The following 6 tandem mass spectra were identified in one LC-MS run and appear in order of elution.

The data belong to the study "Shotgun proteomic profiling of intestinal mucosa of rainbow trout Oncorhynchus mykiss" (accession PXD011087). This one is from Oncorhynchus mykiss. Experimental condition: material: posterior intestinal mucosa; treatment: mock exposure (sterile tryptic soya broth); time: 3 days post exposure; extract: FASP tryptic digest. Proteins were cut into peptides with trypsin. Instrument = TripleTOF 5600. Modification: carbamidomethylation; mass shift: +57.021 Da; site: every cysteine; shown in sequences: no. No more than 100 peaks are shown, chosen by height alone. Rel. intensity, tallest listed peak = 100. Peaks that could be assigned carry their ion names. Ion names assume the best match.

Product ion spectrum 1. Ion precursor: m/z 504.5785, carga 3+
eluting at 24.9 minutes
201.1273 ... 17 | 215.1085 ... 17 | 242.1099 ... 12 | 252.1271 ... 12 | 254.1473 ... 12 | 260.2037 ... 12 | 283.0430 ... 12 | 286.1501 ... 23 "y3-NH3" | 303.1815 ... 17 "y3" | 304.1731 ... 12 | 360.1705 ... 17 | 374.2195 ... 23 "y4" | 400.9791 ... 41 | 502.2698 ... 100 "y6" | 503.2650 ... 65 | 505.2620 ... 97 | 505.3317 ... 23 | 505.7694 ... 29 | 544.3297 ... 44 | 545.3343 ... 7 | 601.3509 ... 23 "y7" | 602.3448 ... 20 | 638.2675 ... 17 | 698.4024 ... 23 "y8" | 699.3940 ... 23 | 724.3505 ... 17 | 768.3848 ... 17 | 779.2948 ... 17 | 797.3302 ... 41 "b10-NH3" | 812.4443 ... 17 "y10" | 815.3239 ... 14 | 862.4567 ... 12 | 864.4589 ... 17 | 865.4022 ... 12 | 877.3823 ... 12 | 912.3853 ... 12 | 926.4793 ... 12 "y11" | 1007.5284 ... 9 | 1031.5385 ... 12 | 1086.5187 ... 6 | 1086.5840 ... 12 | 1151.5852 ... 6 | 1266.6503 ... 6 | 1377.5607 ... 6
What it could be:
- GESGPTGNGGPVGAAGAR	90%
Molecular formula: C60H98N22O24
Backbone bonds with an ion: 7 of 17

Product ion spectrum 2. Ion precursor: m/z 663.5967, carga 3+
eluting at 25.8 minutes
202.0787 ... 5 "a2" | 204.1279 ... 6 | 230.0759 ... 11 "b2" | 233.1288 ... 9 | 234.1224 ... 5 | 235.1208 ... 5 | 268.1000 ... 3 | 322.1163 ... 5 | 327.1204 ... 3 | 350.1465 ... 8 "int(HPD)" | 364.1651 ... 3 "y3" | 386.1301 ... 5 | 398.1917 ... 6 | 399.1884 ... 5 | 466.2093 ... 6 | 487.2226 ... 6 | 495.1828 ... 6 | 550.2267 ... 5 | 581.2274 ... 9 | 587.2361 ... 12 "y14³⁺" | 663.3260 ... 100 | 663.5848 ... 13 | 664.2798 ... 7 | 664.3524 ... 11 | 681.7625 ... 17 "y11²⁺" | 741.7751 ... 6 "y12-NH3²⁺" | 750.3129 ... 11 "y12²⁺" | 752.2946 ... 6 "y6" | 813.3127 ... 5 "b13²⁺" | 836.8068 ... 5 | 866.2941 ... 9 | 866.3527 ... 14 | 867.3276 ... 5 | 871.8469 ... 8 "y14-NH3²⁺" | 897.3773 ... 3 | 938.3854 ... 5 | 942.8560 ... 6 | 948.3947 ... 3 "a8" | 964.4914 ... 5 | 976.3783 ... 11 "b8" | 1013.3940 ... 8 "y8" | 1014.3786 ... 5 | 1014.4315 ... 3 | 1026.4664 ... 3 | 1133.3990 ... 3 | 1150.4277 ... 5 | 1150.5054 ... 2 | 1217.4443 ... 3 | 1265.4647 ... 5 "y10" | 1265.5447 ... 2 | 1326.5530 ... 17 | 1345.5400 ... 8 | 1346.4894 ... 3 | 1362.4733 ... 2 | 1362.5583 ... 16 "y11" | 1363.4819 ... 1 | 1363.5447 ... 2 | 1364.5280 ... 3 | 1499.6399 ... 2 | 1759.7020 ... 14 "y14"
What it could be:
- NDPYHPDHFNCNNCGK	90%
Molecular formula: C82H113N27O28S2
Backbone bonds with an ion: 7 of 15

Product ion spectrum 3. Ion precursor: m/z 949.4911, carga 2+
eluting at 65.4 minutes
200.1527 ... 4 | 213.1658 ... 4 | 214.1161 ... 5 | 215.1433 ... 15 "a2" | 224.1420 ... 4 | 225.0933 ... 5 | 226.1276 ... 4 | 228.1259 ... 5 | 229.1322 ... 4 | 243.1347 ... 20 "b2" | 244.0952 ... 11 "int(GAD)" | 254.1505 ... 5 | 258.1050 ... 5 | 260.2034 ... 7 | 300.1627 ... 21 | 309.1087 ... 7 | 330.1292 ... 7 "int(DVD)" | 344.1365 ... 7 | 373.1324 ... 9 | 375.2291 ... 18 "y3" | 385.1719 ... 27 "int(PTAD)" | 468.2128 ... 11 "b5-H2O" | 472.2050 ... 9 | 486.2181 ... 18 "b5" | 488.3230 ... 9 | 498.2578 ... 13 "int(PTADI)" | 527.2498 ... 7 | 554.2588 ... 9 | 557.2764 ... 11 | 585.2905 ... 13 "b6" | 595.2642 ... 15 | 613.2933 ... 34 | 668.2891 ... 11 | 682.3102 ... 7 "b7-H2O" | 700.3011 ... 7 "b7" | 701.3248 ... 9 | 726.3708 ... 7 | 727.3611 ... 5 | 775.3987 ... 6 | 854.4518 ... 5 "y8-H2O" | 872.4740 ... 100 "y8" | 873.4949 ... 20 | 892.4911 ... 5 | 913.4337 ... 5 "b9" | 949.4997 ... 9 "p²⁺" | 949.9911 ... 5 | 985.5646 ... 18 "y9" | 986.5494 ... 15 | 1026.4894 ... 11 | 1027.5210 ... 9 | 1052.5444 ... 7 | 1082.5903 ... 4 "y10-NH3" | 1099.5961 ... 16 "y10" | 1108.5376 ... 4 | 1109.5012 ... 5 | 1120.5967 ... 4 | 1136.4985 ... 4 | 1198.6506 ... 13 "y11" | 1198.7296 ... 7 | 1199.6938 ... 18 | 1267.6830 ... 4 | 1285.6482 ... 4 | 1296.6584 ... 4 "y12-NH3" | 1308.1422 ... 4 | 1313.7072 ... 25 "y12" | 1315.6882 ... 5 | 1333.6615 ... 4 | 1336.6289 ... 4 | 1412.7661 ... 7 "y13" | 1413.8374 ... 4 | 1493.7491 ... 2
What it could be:
- LEGADVDVNLPTADIDIK	90%
Molecular formula: C82H136N20O31
Backbone bonds with an ion: 8 of 17

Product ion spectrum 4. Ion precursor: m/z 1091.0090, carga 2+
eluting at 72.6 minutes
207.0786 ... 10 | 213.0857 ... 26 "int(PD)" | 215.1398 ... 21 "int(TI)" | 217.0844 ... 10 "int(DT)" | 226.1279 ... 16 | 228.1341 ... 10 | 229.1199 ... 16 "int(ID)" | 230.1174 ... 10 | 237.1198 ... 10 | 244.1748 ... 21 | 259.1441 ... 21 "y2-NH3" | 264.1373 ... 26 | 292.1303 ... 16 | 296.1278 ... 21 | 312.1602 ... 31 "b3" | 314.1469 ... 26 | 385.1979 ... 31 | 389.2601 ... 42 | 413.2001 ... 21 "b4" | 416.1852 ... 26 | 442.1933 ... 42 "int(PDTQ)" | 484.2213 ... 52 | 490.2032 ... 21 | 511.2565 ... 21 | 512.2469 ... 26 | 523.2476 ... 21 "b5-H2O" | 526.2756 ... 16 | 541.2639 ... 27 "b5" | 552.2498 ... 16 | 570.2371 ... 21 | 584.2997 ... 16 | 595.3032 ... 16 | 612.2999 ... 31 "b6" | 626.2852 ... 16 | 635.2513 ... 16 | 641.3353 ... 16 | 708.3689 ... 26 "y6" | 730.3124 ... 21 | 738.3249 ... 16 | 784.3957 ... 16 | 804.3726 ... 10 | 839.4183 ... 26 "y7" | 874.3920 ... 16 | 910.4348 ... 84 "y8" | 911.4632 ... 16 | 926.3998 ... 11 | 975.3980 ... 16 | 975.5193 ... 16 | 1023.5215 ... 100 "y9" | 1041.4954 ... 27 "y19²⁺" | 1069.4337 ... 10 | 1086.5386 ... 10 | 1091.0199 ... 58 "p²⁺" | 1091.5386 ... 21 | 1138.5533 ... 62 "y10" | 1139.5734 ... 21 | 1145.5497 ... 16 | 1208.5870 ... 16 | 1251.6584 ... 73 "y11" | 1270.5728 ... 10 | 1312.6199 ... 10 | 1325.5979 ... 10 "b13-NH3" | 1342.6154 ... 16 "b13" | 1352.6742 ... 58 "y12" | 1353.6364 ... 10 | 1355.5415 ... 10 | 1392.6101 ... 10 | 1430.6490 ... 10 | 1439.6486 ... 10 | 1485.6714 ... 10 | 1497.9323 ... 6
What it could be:
- VPDTQAGCTIDIAMGFDITR	90%
Molecular formula: C92H149N25O32S2
Backbone bonds with an ion: 12 of 19

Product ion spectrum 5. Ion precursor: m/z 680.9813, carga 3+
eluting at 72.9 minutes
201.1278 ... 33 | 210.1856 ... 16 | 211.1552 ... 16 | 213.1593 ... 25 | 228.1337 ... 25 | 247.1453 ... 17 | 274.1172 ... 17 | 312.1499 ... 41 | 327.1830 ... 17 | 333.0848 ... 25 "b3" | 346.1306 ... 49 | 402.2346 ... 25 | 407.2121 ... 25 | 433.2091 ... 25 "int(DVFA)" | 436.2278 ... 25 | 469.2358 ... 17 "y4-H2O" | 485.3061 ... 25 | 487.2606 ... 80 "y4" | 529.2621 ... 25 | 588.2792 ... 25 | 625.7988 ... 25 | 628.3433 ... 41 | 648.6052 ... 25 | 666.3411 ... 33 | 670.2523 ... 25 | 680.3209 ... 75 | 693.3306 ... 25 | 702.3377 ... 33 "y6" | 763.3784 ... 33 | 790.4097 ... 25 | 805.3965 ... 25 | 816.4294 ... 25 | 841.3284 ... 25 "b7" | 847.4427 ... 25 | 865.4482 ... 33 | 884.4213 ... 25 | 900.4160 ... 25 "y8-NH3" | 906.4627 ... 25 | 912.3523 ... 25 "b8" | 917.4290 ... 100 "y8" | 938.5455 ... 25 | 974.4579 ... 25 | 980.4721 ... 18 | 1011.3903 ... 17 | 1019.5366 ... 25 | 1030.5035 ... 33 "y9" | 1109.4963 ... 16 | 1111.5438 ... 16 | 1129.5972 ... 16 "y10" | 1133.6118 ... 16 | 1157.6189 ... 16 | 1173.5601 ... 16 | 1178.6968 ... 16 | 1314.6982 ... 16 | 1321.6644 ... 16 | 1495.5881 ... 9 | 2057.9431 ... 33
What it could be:
- GCDFDVFAVITNNTPNEK	90%
Molecular formula: C88H133N23O31S
Backbone bonds with an ion: 7 of 17

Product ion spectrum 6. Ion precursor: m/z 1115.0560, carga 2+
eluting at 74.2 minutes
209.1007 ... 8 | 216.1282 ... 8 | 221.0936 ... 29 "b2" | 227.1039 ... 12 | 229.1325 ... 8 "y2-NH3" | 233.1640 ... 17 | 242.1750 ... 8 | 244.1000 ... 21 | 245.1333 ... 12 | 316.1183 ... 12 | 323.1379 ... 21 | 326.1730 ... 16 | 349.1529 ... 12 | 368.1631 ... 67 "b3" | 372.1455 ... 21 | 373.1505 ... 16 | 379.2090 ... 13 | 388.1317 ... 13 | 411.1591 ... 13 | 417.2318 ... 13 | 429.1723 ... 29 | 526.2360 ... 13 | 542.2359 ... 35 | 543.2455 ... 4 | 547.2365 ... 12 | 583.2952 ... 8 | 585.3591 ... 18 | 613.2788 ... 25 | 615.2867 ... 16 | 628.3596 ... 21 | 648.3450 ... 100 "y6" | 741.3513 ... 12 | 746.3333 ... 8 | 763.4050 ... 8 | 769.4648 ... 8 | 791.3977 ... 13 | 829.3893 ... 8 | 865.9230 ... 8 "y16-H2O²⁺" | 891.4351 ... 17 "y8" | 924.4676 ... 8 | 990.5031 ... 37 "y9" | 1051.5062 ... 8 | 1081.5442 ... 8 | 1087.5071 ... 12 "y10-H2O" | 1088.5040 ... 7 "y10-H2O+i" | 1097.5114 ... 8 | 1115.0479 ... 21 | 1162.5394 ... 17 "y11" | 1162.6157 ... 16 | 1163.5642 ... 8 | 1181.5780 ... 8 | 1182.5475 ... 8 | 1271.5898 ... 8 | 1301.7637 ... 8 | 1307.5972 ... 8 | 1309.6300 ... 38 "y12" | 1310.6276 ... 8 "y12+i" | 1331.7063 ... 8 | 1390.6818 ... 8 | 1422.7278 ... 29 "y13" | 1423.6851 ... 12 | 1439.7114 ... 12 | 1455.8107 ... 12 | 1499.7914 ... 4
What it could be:
- GYFIQPTIFGDVQDGMTIAR	90%
Molecular formula: C101H153N25O30S
Backbone bonds with an ion: 8 of 19